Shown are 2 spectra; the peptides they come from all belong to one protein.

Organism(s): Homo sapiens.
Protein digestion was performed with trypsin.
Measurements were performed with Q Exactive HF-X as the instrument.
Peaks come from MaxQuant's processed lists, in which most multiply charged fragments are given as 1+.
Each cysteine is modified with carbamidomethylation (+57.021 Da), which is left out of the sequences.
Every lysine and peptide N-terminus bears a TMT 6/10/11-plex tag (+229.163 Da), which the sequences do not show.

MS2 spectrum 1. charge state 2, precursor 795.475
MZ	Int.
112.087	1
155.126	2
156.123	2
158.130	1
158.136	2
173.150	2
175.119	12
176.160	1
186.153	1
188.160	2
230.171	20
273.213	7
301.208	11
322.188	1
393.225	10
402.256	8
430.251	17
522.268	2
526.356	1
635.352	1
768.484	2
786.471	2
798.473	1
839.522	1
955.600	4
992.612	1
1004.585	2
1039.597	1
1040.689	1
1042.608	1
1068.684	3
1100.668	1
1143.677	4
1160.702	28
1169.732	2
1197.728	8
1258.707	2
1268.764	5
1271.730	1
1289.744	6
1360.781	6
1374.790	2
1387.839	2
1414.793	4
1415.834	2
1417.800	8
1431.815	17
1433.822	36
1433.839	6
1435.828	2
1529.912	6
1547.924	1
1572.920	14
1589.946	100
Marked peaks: [(175.119, "y1"), (322.188, "y2"), (393.225, "y3"), (522.268, "y4"), (635.352, "y5"), (992.612, "y6"), (1160.702, "y8"), (1289.744, "y9"), (301.208, "b1"), (430.251, "b2"), (955.600, "b5"), (1068.684, "b6"), (1197.728, "b7"), (1268.764, "b8"), (1415.834, "b9"), (1143.677, "y8-NH3"), (1271.730, "y9-H2O"), (273.213, "a1"), (402.256, "a2"), (1040.689, "a6"), (1169.732, "a7"), (1387.839, "a9"), (786.471, "prec-H2O^2"), (1589.946, "prec"), (526.356, "internal PAK"), (768.484, "internal PAKIE"), (839.522, "internal PAKIEA"), (112.087, "imm R-NH3"), (230.171, "tag ion")]
Interpretation: AEPAKIEAFR
Reliability: confident

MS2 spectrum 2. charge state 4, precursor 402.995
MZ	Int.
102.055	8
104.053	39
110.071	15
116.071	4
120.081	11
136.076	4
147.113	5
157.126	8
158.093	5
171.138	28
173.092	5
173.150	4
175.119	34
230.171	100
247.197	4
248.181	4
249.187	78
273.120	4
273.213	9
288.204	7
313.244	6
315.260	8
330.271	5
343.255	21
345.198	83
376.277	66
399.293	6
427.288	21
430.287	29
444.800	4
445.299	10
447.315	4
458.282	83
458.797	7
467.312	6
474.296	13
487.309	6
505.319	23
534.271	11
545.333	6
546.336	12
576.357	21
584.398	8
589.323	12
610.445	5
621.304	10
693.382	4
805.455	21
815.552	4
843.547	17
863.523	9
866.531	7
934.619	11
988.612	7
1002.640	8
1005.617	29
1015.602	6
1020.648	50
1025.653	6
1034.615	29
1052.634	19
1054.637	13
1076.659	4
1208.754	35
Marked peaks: [(376.277, "y1"), (505.319, "y2"), (576.357, "y3"), (467.312, "y4^2"), (1020.648, "y5"), (345.198, "b1"), (458.282, "b2"), (589.323, "b3"), (487.309, "y2-H2O"), (458.797, "y4-NH3^2"), (1002.640, "y5-H2O"), (1015.602, "b5-H2O"), (430.287, "a2"), (102.055, "imm E"), (104.053, "imm M"), (230.171, "tag ion")]
Interpretation: DLMSKAEK
Reliability: confident

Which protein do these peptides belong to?
Phosphoglycerate kinase 1 (PGK1, P00558).

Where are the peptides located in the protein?
AEPAKIEAFR (142-151), DLMSKAEK (268-275).

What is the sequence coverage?
Together they cover 18 out of 417 residues (4%).